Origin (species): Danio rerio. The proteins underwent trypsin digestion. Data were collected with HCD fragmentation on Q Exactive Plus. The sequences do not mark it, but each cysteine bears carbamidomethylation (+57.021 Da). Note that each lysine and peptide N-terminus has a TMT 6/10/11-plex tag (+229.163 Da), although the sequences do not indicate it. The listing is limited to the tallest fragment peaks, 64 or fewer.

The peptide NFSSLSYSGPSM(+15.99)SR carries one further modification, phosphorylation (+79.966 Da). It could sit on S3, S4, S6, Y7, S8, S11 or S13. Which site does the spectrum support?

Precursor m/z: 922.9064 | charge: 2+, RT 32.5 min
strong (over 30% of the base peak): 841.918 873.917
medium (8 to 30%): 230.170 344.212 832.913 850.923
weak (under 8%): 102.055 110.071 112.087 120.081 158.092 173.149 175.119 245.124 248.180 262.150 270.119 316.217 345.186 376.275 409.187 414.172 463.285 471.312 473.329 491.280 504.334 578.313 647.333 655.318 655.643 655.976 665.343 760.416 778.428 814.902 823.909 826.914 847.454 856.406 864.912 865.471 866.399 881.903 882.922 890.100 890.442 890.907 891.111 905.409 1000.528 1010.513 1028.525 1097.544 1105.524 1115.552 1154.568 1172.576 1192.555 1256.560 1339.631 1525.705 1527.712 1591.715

S11 fits y2 at 262.150 and y3 at 409.187; the alternative, S13, fails to. S11, not S8, is consistent with b8 at 1115.552 and b9 at 1172.576. The signal assigned to b7 at 1028.525, b8 at 1115.552 and b9 at 1172.576 is compatible with S11 and not with Y7. It is on S11, making the peptide NFSSLSYSGPS(+79.97)M(+15.99)SR.

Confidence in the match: almost certain
Interpreted peaks:
112.087  imm. R-NH3
120.081  imm. F
158.092  y1-NH3
175.119  y1
230.170  intact tag
245.124  y2-NH3
262.150  y2
316.217  a1
344.212  b1
345.186  y3-CH4SO
409.187  y3
463.285  a2
491.280  b2
578.313  b3
647.333  b4-H2O
665.343  b4
760.416  b5-H2O
778.428  b5
847.454  b6-H2O
873.917  precursor-H3PO4++
890.907  precursor-CH4SO++
1000.528  a7
1010.513  b7-H2O
1028.525  b7
1097.544  b8-H2O
1115.552  b8
1154.568  b9-H2O
1172.576  b9
1256.560  y12-H3PO4